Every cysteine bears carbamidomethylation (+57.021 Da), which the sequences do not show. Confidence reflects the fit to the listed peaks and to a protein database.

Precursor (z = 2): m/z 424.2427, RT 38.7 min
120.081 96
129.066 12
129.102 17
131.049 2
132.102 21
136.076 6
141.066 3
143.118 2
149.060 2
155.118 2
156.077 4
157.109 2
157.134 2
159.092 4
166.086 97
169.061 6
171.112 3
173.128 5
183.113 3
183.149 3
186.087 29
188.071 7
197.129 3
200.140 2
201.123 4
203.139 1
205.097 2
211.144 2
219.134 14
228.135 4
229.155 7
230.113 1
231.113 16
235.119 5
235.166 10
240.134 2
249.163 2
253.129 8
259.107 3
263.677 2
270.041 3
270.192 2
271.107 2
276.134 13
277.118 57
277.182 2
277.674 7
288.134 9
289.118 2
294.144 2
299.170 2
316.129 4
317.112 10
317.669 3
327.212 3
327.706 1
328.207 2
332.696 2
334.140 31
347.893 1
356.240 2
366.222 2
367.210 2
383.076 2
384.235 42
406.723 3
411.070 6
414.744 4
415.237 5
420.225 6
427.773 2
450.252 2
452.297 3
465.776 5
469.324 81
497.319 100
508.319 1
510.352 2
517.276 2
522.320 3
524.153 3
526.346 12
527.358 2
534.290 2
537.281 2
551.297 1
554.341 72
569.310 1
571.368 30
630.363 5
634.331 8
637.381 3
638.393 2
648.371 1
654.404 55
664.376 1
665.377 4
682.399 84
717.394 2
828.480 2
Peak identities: 120.081 imm F | 143.118 internal LG-CO | 166.086 y1 | 171.112 internal LG | 186.087 internal GQ | 228.135 internal LGG | 249.163 b5++ | 270.192 b2 | 276.134 y2-H2O | 277.118 y2-NH3 | 277.674 b6++ | 294.144 y2 | 299.170 internal IGQ | 327.212 b3 | 332.696 b7-H2O++ | 334.140 y3-NH3 | 356.240 a4 | 366.222 b4-H2O | 367.210 b4-NH3 | 384.235 b4 | 415.237 prec-H2O++ | 469.324 a5 | 497.319 b5 | 526.346 a6 | 554.341 b6 | 654.404 a7 | 665.377 b7-NH3 | 682.399 b7
Rank 1: RLGGIGQF, almost certain
Modifications: none
Molecular formula: C38H62N12O10
Precursor mass error: -0.4 ppm
Explained intensity: 71%
Bonds covered: 6 of 7
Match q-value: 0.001
Protein match: ATP-dependent RNA helicase A (DHX9, Q08211)
Species: Homo sapiens
Precursor neutral mass: 846.471 Da
Residues the ladder does not order: R1-L2

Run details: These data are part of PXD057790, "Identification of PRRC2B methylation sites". Species: Homo sapiens. The sample: strain: HEK 293T; extract: chymotrypsin digest. Digestion of the proteins employed chymotrypsin. Spectra from Q Exactive, fragmentation method HCD.